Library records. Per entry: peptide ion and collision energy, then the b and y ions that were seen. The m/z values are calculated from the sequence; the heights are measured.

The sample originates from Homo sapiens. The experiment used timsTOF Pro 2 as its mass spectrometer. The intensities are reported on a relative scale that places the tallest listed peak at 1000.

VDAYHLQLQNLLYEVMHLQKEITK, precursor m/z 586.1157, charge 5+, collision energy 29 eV
591.80;1000 (b10++)
648.34;834 (b11++)
534.78;783 (b9++)
816.44;771 (y13++)
361.24;745 (y3)
759.90;694 (y12++)
859.52;669 (y7)
872.99;561 (y14++)
586.26;433 (b5)
699.35;338 (b6)
827.40;153 (b7)
940.49;146 (b8)

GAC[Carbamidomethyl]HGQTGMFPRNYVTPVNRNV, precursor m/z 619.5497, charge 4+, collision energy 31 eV
698.39;1000 (y6)
789.34;619 (b14++)
838.87;548 (b15++)
799.44;458 (y7)
450.68;390 (b9++)
349.70;384 (y6++)
388.23;384 (y3)
932.98;366 (y16++)
611.24;345 (b6)
714.89;345 (y12++)
524.21;330 (b10++)
306.12;277 (b6++)
898.51;277 (y8)
882.45;274 (y15++)
889.40;256 (b16++)
483.18;235 (b5)
426.16;229 (b4)
707.81;220 (b13++)
769.30;208 (b8)
502.27;199 (y4)
712.28;185 (b7)
788.42;179 (y13++)
900.35;143 (b9)
289.10;131 (b3)
400.22;119 (y7++)
601.34;119 (y5)
1331.72;54 (y11)

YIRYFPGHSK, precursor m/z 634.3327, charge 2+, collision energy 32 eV
525.28;1000 (y5)
743.39;792 (b5)
433.26;659 (b3)
428.23;622 (y4)
371.20;556 (y3)
1121.55;459 (b9)
897.46;437 (b7)
991.51;422 (y8)
596.32;407 (b4)
835.41;378 (y7)
1034.52;378 (b8)

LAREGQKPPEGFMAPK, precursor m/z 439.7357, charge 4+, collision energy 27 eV
440.75;1000 (b8++)
582.31;949 (b11++)
315.20;912 (y3)
487.24;766 (y9++)
721.37;734 (b13++)
244.17;728 (y2)
593.31;646 (y5)
973.48;588 (y9)
876.43;551 (y8)
446.24;500 (y4)
783.45;468 (b7)
527.29;380 (b5)
655.35;342 (b6)
880.50;152 (b8)

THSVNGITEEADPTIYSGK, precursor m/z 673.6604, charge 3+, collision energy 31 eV
880.44;1000 (y8)
765.41;910 (y7)
454.23;615 (y4)
383.21;607 (y7++)
783.38;435 (b15++)
291.17;424 (y3)
534.75;410 (b10++)
676.31;393 (b13++)
440.72;385 (y8++)
726.83;376 (b14++)
655.81;354 (y12++)
405.71;343 (b8++)
810.41;337 (b8)
951.48;329 (y9)
709.36;320 (b7)
539.26;317 (b5)
605.29;292 (y11++)
1080.52;270 (y10)
204.13;267 (y2)
939.45;264 (b9)
627.78;250 (b12++)
567.31;242 (y5)
596.28;230 (b6)
668.36;228 (y6)
1139.53;214 (b11)
1254.56;205 (b12)
470.23;180 (b9++)
1068.50;174 (b10)
1310.61;149 (y12)
1209.56;112 (y11)

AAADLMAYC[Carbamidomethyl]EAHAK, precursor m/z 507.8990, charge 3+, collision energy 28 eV
715.32;1000 (y6)
555.29;987 (y5)
949.42;874 (y8)
540.73;767 (y9++)
426.25;679 (y4)
439.69;629 (y7++)
878.38;579 (y7)
475.21;560 (y8++)
644.31;553 (b7)
654.79;547 (y11++)
690.31;541 (y12++)
355.21;535 (y3)
218.15;465 (y2)
1308.57;428 (y11)
1080.46;384 (y9)
442.23;377 (b5)
573.27;333 (b6)
329.15;327 (b4)
597.28;289 (y10++)

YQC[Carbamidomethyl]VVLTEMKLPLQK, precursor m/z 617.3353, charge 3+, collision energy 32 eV
485.31;1000 (y4)
650.39;648 (y11++)
600.85;559 (y10++)
544.31;551 (y9++)
292.13;538 (b2)
650.30;525 (b5)
726.49;496 (y6)
598.39;437 (y5)
779.94;437 (y13++)
699.92;428 (y12++)
275.17;398 (y2)
857.53;394 (y7)
864.43;369 (b7)
452.16;331 (b3)
1087.62;288 (y9)
852.45;284 (b14++)
843.97;259 (y14++)
986.57;216 (y8)
763.38;203 (b6)
1299.77;191 (y11)
1200.70;186 (y10)

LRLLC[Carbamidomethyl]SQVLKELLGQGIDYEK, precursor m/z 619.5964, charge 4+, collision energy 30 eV
727.43;1000 (b12++)
670.89;774 (b11++)
812.48;736 (b14++)
909.43;694 (y8)
496.36;613 (b4)
753.41;600 (y13++)
1083.63;566 (b9)
554.25;536 (y4)
783.97;498 (b13++)
334.17;472 (y5++)
667.33;447 (y5)
439.22;413 (y3)
724.35;404 (y6)
426.71;392 (y7++)
383.28;387 (b3)
802.95;383 (y14++)
905.02;379 (b16++)
696.87;315 (y12++)
362.68;289 (y6++)
1264.64;285 (y11)
871.48;251 (b7)
656.39;187 (b5)
1211.73;153 (b10)
852.41;115 (y7)
970.55;94 (b8)